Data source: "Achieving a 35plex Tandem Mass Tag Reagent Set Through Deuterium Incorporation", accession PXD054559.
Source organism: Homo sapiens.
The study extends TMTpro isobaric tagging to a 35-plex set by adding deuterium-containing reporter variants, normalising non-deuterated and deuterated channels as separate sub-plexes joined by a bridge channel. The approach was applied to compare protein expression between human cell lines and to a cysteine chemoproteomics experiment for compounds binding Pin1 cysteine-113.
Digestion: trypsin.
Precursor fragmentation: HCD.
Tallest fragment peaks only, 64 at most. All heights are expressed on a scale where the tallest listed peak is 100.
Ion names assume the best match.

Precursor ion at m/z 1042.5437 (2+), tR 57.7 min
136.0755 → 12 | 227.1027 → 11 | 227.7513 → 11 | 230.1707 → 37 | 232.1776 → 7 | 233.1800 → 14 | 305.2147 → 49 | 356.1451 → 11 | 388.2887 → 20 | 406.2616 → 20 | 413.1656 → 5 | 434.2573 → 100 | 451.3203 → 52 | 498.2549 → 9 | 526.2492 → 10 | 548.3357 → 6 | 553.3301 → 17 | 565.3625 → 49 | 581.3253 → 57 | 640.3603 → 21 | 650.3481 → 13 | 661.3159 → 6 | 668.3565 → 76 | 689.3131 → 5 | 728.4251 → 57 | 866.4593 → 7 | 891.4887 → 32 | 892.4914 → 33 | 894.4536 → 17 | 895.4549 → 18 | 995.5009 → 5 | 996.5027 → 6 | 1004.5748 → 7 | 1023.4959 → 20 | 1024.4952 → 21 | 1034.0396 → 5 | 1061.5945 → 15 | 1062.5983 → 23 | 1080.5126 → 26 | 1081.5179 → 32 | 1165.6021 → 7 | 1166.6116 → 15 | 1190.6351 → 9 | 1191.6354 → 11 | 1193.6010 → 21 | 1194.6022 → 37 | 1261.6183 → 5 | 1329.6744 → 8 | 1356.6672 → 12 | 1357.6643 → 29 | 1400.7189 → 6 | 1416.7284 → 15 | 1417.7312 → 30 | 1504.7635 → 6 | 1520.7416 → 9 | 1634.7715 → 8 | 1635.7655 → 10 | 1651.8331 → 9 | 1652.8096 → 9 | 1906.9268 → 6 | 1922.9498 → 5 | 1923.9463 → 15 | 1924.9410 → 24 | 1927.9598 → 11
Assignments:
136.0755 Imm-Y
227.1027 int. PE
305.2147 cleaved tag
356.1451 int. PEE
406.2616 a1
413.1656 int. PEEG
434.2573 b1
451.3203 y1
526.2492 int. PEEGL
548.3357 y2-NH3
553.3301 a2
565.3625 y2
581.3253 b2
640.3603 a3
650.3481 b3-H2O
668.3565 b3
689.3131 int. PEEGLY
728.4251 y3
866.4593 a5
891.4887 y4
892.4914 y4 isotope
894.4536 b5
895.4549 b5 isotope
995.5009 a6
996.5027 a6 isotope
1004.5748 y5
1023.4959 b6
1024.4952 b6 isotope
1034.0396 p-NH3++
1061.5945 y6
1080.5126 b7
1081.5179 b7 isotope
1165.6021 a8
1190.6351 y7
1191.6354 y7 isotope
1193.6010 b8
1356.6672 b9
1416.7284 y9
Peptide matches:
1. [+304.2071]-EFSPEEGLYYNK[+304.2071]: 99%
PTMs: a TMTpro tag on the N-terminus and a TMTpro tag on K12 | Molecular formula: C84[13C]14H144N16[15N]4O29 | Calculated mass: 2083.0759 Da | Precursor mass error: -1.5 ppm | Explained intensity: 71% | Cleavages seen: 10 of 11 | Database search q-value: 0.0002 | Source protein: Erythroid differentiation-related factor 1 (EDRF1, Q3B7T1) | Protein's organism: Homo sapiens